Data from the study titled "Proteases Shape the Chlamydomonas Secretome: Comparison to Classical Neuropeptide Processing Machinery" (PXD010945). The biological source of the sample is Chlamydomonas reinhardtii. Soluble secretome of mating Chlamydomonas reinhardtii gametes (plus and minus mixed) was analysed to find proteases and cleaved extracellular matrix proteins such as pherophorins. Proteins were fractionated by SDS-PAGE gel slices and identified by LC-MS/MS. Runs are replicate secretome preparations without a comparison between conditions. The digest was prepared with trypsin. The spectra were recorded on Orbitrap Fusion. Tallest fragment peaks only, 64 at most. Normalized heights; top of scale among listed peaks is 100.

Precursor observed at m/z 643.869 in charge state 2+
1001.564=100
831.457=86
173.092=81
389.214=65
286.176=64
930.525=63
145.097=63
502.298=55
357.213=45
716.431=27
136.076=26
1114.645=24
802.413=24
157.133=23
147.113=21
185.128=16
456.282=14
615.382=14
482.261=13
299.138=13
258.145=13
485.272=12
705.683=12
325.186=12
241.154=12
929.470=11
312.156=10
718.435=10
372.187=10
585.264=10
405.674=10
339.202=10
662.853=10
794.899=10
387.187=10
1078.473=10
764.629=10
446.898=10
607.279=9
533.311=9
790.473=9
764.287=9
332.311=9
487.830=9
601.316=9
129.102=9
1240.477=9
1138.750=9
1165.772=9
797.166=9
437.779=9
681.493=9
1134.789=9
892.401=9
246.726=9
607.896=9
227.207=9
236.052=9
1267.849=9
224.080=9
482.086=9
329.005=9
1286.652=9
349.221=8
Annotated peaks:
1001.564 y9
831.457 y7
173.092 b2
389.214 y3
286.176 b3
930.525 y8
145.097 a2
502.298 y4
357.213 b4
716.431 y6
1114.645 y10
157.133 internal AI-CO
147.113 y1
185.128 internal AI
456.282 b5
615.382 y5
258.145 y2-NH3
485.272 y4-NH3
372.187 y3-NH3
339.202 b4-H2O
387.187 internal AVDT
129.102 y1-H2O
Leading candidate: TAIAVDTILNQK
Est. probability: 0.99
Runners-up: none
Modifications: none
Formula: C56H99N15O19
Monoisotopic mass: 1285.7242 Da
Matched intensity: 65%
Protein: ATP synthase subunit alpha, chloroplastic (atpA, P26526)
Species: Chlamydomonas reinhardtii
Precursor neutral mass: 1285.723 Da